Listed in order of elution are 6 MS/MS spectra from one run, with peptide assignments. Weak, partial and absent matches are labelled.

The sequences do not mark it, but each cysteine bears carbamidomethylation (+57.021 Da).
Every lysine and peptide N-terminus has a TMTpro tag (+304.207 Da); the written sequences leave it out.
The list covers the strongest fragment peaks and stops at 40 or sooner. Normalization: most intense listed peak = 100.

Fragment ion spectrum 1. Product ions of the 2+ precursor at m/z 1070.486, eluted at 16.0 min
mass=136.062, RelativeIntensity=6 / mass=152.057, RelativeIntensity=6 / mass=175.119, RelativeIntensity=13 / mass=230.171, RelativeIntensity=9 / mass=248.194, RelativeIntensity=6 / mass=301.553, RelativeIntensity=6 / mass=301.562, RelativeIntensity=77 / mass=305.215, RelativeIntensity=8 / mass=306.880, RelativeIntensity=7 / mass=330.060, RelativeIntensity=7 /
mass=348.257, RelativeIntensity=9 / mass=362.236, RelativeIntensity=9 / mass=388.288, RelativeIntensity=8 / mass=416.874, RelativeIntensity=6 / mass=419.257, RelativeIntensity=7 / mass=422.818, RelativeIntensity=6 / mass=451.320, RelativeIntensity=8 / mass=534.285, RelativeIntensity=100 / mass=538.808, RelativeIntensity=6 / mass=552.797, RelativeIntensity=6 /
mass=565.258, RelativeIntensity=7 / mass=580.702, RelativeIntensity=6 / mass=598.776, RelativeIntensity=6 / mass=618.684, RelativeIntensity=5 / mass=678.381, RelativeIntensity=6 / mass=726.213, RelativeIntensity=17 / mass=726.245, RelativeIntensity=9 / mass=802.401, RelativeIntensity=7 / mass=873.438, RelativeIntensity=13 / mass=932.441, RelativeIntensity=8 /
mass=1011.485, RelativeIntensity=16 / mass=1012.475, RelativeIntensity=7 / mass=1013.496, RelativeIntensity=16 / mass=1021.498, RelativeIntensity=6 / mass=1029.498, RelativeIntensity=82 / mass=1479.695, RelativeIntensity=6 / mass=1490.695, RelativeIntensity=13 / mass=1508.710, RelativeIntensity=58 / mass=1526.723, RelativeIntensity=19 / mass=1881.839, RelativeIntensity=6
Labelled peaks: y1 175.119; intact tag 305.215; b1 362.236; b2 419.257; b3 534.285; y5 565.258; b7 802.401; b8 873.438; y9 932.441; y10-H2O 1011.485; y10-NH3 1012.475; b10-H3PO4 1013.496; precursor-H3PO4++ 1021.498; y10 1029.498; y17-H3PO4 1508.710
Top candidate: GGDPGGGAAS[+79.9663]PPQAASSSER - probable

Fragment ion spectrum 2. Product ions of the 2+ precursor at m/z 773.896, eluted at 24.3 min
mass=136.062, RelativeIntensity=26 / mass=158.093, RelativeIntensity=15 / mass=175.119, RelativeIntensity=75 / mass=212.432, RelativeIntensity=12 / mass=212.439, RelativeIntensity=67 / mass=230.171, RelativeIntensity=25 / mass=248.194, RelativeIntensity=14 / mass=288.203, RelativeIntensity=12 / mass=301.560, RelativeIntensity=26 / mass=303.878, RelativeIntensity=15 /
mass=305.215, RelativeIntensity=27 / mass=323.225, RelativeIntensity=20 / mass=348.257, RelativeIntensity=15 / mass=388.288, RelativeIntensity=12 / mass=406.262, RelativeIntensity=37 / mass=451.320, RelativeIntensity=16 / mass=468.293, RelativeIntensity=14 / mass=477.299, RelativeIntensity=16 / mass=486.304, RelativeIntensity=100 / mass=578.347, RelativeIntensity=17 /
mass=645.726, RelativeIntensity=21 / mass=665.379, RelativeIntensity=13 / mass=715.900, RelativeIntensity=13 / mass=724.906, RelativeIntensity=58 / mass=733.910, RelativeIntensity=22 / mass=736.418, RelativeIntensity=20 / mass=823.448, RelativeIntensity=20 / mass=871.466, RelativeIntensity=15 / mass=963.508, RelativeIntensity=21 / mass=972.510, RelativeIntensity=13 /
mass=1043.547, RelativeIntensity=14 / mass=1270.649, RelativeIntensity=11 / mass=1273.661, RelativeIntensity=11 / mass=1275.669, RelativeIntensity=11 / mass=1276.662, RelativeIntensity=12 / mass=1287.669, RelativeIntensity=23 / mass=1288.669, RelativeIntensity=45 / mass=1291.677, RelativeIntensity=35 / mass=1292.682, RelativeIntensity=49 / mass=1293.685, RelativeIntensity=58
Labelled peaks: y1-NH3 158.093; y1 175.119; y2 288.203; intact tag 305.215; b1 406.262; y4-H2O 468.293; b2 477.299; y4 486.304; b3 578.347; b4 665.379; precursor-H3PO4++ 724.906; b5 736.418; b6 823.448; y9-H3PO4 871.466; b8-H3PO4 963.508; y10-H3PO4 972.510; y11-H3PO4 1043.547
Top candidate: TATSASAS[+79.9663]PTLR - secure

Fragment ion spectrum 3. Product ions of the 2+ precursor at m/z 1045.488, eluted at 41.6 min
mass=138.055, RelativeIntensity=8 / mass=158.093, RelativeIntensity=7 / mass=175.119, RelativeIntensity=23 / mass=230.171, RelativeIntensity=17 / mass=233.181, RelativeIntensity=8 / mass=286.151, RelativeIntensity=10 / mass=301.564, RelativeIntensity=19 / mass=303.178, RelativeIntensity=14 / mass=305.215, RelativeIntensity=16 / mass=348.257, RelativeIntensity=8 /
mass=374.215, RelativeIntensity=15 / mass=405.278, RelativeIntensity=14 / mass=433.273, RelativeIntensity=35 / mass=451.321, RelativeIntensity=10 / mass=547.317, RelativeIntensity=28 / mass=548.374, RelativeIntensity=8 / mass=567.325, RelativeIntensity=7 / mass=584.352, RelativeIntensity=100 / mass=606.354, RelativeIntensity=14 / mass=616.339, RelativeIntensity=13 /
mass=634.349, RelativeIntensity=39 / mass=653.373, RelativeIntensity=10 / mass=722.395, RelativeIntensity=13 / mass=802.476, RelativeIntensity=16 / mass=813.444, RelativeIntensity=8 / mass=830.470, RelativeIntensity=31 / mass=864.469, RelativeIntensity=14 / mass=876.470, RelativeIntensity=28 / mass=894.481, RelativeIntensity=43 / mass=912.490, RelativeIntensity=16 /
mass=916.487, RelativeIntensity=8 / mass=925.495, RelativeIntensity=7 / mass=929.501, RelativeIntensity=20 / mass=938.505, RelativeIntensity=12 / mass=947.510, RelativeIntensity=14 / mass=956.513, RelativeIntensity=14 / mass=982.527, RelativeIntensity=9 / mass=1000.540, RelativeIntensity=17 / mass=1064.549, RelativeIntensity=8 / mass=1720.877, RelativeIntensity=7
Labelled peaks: y1-NH3 158.093; y1 175.119; y2-NH3 286.151; y2 303.178; intact tag 305.215; y3 374.215; a1 405.278; b1 433.273; b2 547.317; y5-NH3 567.325; y5 584.352; a3 606.354; b3-H2O 616.339; b3 634.349; y6-H3PO4 653.373; a5 802.476; b5-NH3 813.444; b5 830.470; y9-H3PO4 894.481; b7-H3PO4 1000.540
Top candidate: QNSPVTS[+79.9663]PGSS[+79.9663]PLAQR - probable; or QNSPVT[+79.9663]SPGSS[+79.9663]PLAQR - outside chance

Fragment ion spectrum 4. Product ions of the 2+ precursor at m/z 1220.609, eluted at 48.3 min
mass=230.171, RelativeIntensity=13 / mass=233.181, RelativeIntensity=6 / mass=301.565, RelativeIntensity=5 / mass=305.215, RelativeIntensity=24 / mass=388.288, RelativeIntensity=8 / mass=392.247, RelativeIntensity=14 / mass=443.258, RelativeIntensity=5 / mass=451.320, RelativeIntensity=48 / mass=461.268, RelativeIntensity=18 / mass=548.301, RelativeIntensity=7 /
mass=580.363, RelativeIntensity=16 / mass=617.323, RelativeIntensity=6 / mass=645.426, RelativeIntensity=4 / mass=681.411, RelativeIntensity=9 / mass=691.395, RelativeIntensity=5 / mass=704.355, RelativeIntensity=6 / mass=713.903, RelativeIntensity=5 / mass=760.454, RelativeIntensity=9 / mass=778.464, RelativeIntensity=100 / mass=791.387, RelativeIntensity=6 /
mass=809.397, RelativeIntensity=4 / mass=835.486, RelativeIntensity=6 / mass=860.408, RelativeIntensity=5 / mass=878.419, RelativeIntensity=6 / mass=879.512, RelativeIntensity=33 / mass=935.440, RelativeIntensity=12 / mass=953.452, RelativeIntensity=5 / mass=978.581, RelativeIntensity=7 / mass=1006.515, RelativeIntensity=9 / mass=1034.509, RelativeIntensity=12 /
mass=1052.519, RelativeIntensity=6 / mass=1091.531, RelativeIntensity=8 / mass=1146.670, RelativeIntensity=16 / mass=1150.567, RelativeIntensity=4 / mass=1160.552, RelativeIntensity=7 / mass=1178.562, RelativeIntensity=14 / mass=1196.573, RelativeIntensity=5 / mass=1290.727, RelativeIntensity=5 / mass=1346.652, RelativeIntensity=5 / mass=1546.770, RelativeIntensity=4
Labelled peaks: intact tag 305.215; b1 392.247; y1 451.320; b2-H3PO4 461.268; b3-H3PO4 548.301; y2 580.363; y3 681.411; y4-H2O 760.454; y4 778.464; b6-H3PO4 809.397; y5 879.512; b8-H3PO4 953.452; y6 978.581; b9-H3PO4 1052.519; y8 1146.670; b11-H3PO4 1196.573; y10 1290.727
Top candidate: SS[+79.9663]SSSSSGVGSPAVTPTEK - outside chance; or SSS[+79.9663]SSSSGVGSPAVTPTEK - outside chance; or SSSS[+79.9663]SSSGVGSPAVTPTEK - outside chance; or SSSSS[+79.9663]SSGVGSPAVTPTEK - outside chance

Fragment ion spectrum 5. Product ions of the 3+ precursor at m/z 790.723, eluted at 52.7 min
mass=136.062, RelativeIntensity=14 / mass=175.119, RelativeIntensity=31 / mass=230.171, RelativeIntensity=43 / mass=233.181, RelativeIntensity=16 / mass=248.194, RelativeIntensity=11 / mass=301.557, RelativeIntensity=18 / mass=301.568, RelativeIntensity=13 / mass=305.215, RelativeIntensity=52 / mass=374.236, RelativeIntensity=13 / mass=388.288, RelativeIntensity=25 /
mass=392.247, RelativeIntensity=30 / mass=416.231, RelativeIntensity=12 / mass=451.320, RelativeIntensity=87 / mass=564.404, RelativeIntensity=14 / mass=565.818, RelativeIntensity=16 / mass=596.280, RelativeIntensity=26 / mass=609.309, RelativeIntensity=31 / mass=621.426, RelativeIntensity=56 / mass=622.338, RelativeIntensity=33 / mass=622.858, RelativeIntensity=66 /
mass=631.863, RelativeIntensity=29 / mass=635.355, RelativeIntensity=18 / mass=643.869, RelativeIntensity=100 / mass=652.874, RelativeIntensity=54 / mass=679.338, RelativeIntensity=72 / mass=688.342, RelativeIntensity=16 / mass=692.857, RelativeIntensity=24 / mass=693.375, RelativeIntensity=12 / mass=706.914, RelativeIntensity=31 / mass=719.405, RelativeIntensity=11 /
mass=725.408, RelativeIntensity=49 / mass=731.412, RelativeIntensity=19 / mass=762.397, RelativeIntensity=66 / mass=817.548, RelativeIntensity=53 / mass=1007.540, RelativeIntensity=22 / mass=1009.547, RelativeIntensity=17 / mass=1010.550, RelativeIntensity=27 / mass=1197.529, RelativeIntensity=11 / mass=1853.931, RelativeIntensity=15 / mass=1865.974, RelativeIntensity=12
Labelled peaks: intact tag 305.215; b1 392.247; y1 451.320; y2 564.404; b9-H3PO4++ 609.309; y3 621.426; b3 622.338; b4 693.375; y11-H3PO4++ 706.914; b5-H3PO4 762.397; y5 817.548
Top candidate: STEAS[+79.9663]PSRDAS[+79.9663]PVGLK - secure

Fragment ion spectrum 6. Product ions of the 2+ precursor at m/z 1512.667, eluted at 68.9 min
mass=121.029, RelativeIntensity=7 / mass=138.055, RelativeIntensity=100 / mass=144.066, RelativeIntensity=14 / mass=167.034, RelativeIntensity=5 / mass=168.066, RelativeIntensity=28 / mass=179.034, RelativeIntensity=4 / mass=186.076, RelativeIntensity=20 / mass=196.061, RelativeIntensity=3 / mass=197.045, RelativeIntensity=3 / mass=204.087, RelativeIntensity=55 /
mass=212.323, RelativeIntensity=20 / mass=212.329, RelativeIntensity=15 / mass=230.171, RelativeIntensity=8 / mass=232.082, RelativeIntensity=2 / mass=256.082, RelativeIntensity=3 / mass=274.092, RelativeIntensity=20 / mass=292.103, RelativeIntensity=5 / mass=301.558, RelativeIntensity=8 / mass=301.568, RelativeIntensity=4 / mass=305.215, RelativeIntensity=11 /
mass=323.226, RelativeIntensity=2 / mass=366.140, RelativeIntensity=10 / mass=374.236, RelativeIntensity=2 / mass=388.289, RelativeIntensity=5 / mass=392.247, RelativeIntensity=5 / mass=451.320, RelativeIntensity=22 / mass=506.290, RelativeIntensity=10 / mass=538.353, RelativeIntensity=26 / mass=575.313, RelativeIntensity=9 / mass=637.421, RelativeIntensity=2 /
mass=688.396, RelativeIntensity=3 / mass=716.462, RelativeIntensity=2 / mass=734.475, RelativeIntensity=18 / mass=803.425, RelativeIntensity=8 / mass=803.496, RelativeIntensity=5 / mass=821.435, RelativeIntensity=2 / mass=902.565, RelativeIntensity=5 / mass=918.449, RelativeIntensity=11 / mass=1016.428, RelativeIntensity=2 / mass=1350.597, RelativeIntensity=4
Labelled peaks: intact tag 305.215; b1 392.247; y1 451.320; b2 506.290; y2 538.353; b3-H3PO4 575.313; y3 637.421; b4-H3PO4 688.396; y4-H2O 716.462; y4 734.475; b5-H3PO4 803.425; y5-H3PO4 803.496; y6-H3PO4 902.565; b6-H3PO4 918.449; b6 1016.428; b10-H3PO4 1350.597
Top candidate: SNS[+79.9663]LDDSTEDVQSM[+15.9949]DVS[+79.9663]PVSK - secure

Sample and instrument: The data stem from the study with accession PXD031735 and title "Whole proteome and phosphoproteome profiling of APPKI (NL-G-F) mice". Taxon: Mus musculus. Sample conditions: material: brain. Proteins were subjected to digestion with trypsin. How were the spectra acquired? On Q Exactive HF, using HCD.